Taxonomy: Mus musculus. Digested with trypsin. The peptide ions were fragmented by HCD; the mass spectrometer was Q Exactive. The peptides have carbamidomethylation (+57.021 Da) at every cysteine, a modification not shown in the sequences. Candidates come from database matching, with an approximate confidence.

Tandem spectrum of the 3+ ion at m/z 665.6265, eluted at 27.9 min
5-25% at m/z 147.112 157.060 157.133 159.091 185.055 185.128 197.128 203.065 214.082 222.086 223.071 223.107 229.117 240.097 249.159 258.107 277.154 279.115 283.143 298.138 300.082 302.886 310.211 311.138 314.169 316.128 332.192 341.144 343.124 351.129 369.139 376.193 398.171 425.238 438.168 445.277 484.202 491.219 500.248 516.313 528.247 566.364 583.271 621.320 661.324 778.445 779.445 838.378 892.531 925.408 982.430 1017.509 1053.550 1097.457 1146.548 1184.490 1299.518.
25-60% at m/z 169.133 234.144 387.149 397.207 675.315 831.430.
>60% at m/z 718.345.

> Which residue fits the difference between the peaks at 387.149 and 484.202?
The distance between the peaks is 97.053, which fits the residue mass of proline (P), 97.053.

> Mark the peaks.
147.112 [y1], 157.060 [b1], 234.144 [y2], 240.097 [b2-H2O], 258.107 [b2], 310.211 [int. PVL], 369.139 [b3-H2O], 387.149 [b3], 397.207 [y3], 398.171 [int. SYF], 425.238 [int. PVLD], 484.202 [b4], 528.247 [y4], 583.271 [b5], 675.315 [y5], 838.378 [y6], 925.408 [y7], 982.430 [y8], 1097.457 [y9], 1184.490 [y10], 1299.518 [y11]

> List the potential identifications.
(+42.01)-NTEPVLDSDGSYFMYSK
Certainty: highly likely